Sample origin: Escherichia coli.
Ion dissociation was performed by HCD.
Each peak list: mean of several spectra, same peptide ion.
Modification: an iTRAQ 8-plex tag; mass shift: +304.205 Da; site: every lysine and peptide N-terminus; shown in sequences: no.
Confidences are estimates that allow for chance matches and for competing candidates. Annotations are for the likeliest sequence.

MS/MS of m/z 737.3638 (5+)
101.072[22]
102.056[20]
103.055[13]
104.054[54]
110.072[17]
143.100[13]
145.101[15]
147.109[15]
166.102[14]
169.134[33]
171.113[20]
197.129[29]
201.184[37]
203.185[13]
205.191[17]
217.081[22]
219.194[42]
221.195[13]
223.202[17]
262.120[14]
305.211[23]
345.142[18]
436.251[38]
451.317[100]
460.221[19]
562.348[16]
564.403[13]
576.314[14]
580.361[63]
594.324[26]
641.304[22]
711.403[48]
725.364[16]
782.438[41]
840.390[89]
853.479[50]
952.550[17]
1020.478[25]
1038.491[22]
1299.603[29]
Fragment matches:
* 451.32 = y1
* 580.36 = y2
* 711.40 = y3
* 782.44 = y4
* 853.48 = y5
* 952.55 = y6
* 436.25 = b1
* 594.32 = b3
* 725.36 = b4
* 840.39 = b5
* 1038.49 = b7
* 1299.60 = b9
* 562.35 = y2-H2O
* 1020.48 = b7-H2O
* 169.13 = internal-PV-CO
* 171.11 = internal-AV
* 197.13 = internal-PV
* 217.08 = internal-TD
* 262.12 = internal-FN
* 345.14 = internal-SEQ
* 460.22 = internal-PTFN
* 101.07 = imm(Q)
* 102.06 = imm(E)
* 104.05 = imm(M)
* 305.21 = intact tag
Leading candidate: MGTMDPTFNPVITDDSAAFSEQAVAAMEK (prob. 90%)
Formula: C145[13C]14H252N38[15N]2O53S3
Monoisotopic mass: 3681.7826 Da
Share of listed intensity explained: 76%
Protein's organism: Escherichia coli